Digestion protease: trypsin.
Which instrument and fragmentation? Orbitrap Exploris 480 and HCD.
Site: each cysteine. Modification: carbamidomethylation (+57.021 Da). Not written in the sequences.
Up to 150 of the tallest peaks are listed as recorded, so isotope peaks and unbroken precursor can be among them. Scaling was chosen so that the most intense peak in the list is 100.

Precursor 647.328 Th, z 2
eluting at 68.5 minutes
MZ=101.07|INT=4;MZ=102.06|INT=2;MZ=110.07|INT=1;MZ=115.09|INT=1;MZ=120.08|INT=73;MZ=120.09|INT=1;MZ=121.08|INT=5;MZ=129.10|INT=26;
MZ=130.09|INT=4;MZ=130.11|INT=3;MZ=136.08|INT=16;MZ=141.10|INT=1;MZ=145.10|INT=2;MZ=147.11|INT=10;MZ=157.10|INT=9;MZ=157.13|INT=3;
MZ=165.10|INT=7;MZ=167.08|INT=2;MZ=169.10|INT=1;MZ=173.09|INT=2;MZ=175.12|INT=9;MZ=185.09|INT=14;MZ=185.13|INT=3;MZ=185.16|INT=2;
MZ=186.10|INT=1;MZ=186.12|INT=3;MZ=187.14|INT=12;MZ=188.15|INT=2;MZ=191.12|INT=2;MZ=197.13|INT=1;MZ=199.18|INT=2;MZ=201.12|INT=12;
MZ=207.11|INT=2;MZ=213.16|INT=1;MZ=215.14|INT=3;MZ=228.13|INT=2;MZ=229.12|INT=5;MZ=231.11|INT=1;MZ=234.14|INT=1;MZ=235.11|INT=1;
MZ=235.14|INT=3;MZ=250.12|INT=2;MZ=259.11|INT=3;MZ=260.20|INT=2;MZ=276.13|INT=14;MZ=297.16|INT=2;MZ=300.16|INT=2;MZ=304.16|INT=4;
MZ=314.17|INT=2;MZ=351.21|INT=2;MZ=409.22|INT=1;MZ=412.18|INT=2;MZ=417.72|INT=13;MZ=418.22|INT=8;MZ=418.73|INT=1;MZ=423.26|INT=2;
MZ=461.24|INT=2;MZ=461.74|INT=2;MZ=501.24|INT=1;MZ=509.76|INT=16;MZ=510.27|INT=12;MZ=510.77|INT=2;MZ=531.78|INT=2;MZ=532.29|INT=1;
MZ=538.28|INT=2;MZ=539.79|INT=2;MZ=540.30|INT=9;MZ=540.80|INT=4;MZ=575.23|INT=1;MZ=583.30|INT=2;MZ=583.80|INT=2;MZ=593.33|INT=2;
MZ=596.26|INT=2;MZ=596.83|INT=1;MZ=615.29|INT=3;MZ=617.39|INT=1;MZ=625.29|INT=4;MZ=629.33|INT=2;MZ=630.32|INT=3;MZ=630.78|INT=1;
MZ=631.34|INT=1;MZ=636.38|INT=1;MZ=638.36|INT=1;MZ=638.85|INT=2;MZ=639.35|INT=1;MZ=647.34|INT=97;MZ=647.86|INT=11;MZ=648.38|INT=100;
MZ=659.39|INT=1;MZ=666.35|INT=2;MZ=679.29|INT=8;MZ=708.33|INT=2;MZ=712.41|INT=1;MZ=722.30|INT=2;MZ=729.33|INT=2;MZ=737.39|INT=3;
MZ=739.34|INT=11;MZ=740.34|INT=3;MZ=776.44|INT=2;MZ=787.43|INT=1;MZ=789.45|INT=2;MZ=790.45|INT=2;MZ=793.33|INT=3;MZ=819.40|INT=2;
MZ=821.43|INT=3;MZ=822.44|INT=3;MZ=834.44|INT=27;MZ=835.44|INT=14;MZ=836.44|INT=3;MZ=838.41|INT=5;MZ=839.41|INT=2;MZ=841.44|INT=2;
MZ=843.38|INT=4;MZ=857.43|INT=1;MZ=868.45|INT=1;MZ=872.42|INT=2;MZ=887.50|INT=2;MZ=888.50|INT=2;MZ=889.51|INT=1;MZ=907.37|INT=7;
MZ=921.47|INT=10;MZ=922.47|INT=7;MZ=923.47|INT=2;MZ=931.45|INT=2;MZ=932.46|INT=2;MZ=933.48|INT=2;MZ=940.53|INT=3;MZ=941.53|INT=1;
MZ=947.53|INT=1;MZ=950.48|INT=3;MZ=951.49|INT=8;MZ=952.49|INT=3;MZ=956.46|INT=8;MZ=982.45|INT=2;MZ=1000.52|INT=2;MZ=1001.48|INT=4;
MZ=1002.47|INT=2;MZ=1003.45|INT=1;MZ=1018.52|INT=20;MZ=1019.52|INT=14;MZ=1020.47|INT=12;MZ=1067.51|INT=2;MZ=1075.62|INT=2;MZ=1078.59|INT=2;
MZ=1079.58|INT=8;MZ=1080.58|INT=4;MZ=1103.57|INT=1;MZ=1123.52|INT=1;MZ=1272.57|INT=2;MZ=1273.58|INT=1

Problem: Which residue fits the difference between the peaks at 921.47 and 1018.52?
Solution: The distance between the peaks is 97.05, which fits the residue mass of proline (P), 97.05.

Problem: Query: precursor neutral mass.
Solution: Neutral mass = 2 × (m/z − 1.00728) = 1292.641 Da.

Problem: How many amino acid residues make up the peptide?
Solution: It has 12 residues.

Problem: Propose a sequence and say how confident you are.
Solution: AGFPSPAQDYLK
Conf.: 99%

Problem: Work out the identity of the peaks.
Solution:
mz,ion
101.07,a2
120.08,F immonium
121.08,F immonium isotope
129.10,y1-H2O
130.09,y1-NH3
130.11,y1-H2O isotope
136.08,Y immonium
141.10,int. PA-CO
147.11,y1
157.10,int. PS-CO
167.08,int. PS-H2O
169.10,int. PA
185.09,int. PS
186.10,int. PS isotope
260.20,y2
276.13,b3
297.16,int. PAQ
412.18,int. PAQD
417.72,y7++
418.22,y7++ isotope
418.73,y7++ 2nd isotope
423.26,y3
461.24,y8++
461.74,y8++ isotope
509.76,y9++
510.27,y9++ isotope
510.77,y9++ 2nd isotope
583.30,y10++
583.80,y10++ isotope
596.26,int. PSPAQD
666.35,y5
737.39,y6
739.34,b8-NH3
740.34,b8-NH3 isotope
834.44,y7
835.44,y7 isotope
836.44,y7 2nd isotope
921.47,y8
922.47,y8 isotope
1000.52,y9-H2O
1018.52,y9
1019.52,y9 isotope
Probable second peptide in the scan: DLAAGKIDGVYVNSEYAR/3 at m/z 647.66, with y1 175.12, b2 229.12, b3 300.16, y3 409.22, y5 625.29, y7 838.41, b9 841.44, b11 1103.57